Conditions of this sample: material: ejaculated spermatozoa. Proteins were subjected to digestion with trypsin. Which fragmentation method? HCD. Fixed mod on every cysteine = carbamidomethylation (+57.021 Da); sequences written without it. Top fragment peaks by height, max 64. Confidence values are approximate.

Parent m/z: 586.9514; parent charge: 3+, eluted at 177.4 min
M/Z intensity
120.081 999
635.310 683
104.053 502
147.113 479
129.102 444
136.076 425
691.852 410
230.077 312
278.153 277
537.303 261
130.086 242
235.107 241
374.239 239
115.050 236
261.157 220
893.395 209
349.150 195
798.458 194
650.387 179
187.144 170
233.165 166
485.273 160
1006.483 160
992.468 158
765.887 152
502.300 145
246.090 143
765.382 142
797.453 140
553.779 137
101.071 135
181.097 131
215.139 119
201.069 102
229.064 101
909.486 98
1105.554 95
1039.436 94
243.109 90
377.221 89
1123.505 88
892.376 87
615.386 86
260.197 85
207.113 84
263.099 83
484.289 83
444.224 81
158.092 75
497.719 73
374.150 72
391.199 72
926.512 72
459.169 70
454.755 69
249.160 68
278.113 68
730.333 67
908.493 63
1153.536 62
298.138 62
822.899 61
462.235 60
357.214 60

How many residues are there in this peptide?
A total of 15 residues.

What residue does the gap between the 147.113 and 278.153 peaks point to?
Here the gap is 131.040, a match for methionine (M) with its residue mass of 131.040.

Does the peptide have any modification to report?
None.

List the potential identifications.
1. GGDFLYSDREIEVMK (0.99)

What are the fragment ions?
120.08 -> F immonium, 635.31 -> y10^2+, 104.05 -> M immonium, 147.11 -> y1, 129.10 -> y1-H2O, 136.08 -> Y immonium, 691.85 -> y11^2+, 230.08 -> b3, 278.15 -> y2, 130.09 -> y1-NH3, 115.05 -> b2, 765.89 -> y12^2+ iso1, 765.38 -> y12^2+, 553.78 -> y9^2+, 377.22 -> y3, 497.72 -> b9-NH3^2+, 822.90 -> y13^2+

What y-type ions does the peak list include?
y1, y2, y3, y9, y10, y11, y12 and y13.

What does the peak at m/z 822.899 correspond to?
Peak m/z 822.899 -> y13^2+: the last 13 residues (DFLYSDREIEVMK), charge 2+.